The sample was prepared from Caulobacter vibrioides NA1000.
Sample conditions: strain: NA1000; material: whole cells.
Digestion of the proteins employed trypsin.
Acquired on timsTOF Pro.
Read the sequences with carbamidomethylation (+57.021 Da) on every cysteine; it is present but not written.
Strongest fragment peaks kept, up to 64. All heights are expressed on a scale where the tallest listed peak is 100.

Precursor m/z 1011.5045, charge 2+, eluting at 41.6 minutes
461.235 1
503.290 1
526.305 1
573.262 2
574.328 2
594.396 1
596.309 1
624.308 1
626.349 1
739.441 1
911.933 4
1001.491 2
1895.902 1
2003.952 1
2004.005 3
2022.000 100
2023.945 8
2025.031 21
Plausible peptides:
* KAPVVVMEDLSWEEFSR, weak, 60%
* anything else, weak, 40%
Fragment annotation: 911.933 y15^2, 594.396 b6, 2022.000 precursor